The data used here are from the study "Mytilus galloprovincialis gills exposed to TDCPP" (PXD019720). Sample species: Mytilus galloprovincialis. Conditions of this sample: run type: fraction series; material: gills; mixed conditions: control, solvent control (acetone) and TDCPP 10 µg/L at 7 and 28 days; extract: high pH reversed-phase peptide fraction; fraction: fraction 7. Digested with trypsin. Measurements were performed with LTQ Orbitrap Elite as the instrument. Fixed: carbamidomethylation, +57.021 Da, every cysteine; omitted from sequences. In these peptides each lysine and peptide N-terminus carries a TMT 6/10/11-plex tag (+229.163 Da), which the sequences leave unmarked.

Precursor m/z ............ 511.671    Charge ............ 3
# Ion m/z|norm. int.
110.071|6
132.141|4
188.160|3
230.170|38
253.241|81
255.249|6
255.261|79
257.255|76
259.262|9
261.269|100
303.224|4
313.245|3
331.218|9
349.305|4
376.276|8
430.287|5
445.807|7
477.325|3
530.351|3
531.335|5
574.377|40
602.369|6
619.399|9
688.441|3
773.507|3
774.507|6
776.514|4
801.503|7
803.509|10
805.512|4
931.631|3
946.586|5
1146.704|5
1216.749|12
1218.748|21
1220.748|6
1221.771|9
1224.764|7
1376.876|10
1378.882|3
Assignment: TVTAKPTK
Reliability: 90%
Formula: C61[13C]12H128N13[15N]3O18
Calculated mass: 1531.9906 Da
Bonds covered: 7 of 7
Source protein: 60S ribosomal protein L29 (MGAL_10B023675, A0A8B6ENI6)
Residues: 52-59
Observed mass: 1531.991 Da
Order not fixed by the main ion series: none
Annotation:
mz,ion
574.377,y3
230.170,cleaved tag
331.218,b1
376.276,y1
602.369,b4
430.287,b2
531.335,b3
303.224,a1
477.325,y2
931.631,y4